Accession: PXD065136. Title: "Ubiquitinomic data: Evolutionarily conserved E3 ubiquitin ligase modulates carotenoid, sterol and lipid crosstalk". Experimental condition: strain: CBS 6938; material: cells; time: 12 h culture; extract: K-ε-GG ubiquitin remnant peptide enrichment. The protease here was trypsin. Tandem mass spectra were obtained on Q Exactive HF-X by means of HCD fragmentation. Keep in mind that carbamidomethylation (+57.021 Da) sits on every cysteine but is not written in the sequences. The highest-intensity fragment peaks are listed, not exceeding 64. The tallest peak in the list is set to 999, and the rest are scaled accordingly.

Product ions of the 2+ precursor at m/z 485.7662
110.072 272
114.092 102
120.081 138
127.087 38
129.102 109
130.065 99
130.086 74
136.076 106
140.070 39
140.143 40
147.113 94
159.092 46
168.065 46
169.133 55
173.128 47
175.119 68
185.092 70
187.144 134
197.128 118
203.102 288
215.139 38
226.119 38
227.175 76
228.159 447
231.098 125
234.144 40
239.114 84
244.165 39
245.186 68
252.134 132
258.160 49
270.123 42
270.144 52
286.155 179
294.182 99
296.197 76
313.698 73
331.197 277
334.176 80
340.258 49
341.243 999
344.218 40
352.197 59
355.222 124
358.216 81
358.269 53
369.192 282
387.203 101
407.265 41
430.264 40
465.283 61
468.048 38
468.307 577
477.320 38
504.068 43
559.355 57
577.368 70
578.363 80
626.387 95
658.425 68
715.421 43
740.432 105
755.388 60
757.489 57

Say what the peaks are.
y1 = 147.113, y2 = 294.182, y3 = 407.265, y5 = 577.368, y6 = 740.432, b2 = 231.098, y1-H2O = 129.102, y1-NH3 = 130.086, a2 = 203.102, imm F = 120.081, imm Y = 136.076

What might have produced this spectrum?
1. TEYGLIFK (secure)
Likely interfering peptide: THLLLHLPVVPSK, 3+, precursor 485.30. Ions: y2 = 234.144, b2 = 239.114, y3 = 331.197, b3 = 352.197, y4 = 430.264, b4 = 465.283, b5 = 578.363, y6 = 626.387, b6 = 715.421